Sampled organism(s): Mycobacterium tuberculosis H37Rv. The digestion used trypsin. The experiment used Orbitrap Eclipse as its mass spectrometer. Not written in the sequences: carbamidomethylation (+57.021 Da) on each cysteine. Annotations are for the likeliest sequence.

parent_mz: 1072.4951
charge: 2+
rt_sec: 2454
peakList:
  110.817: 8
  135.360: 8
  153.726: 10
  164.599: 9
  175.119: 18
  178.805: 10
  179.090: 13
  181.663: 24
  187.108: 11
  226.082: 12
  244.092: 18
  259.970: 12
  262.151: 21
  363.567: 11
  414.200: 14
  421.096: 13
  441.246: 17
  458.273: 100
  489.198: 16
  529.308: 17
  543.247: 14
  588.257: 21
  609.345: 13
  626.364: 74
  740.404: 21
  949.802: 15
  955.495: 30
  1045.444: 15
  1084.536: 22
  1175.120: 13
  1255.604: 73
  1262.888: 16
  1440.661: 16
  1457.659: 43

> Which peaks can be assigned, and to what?
458.273: y4+; 626.364: y6+; 1255.604: y12+; 1457.659: y14+; 955.495: y9+; 1084.536: y10+; 262.151: y2+; 740.404: y7+; 588.257: b6+; 244.092: int NE; 175.119: y1+; 441.246: y4-NH3+; 529.308: y5+; 226.082: int NE-H2O; 187.108: b2+

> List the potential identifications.
VSGTNEVSDGNETNNPAPVSR
Reliability: high

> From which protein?
Biotin-dependent acetyl-/propionyl-coenzyme A carboxylase epsilon subunit (accE5, P96886), residues 63 to 83.